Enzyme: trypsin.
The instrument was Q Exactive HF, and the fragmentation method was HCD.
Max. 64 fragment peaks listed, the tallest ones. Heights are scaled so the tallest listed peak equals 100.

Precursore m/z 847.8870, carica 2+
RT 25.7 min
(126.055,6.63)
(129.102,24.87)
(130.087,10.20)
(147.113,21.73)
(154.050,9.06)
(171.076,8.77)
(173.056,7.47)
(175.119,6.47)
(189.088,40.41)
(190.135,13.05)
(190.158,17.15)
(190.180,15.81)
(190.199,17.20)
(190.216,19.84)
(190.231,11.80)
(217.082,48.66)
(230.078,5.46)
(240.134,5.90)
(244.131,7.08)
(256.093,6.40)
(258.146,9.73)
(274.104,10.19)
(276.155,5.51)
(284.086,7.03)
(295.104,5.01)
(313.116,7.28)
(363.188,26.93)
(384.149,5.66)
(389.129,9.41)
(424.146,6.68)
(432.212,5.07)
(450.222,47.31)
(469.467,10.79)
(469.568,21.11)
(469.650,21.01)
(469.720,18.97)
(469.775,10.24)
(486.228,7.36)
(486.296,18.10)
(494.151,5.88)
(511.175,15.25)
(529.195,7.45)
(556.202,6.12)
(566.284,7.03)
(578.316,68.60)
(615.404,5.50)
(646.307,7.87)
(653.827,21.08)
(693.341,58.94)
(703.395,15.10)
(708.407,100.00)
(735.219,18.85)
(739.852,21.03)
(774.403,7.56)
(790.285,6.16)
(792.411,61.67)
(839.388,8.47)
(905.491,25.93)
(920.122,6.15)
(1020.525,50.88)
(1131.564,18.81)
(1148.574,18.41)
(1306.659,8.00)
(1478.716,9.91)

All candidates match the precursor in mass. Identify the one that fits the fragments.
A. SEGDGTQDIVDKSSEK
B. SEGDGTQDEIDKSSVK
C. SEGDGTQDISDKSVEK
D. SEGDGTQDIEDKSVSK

The peptide is SEGDGTQDIVDKSSEK (A). Matched b and y ions: 18 for A, 12 for B, 14 for C and 13 for D.

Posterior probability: 90%
Assigned peaks: 147.11 y1+ | 276.16 y2+ | 363.19 y3+ | 450.22 y4+ | 578.32 y5+ | 693.34 y6+ | 792.41 y7+ | 905.49 y8+ | 1020.53 y9+ | 1148.57 y10+ | 1306.66 y12+ | 653.83 y12++ | 1478.72 y14+ | 739.85 y14++ | 217.08 b2+ | 274.10 b3+ | 389.13 b4+ | 790.29 b8+ | 129.10 y1-H2O+ | 130.09 y1-NH3+ | 258.15 y2-H2O+ | 432.21 y4-H2O+ | 774.40 y7-H2O+ | 1131.56 y10-NH3+ | 566.28 y10-NH3++ | 256.09 b3-H2O+ | 529.20 b6-H2O+ | 189.09 a2+ | 839.39 p-NH3++ | 173.06 GD internal | 230.08 GDG internal | 244.13 DK internal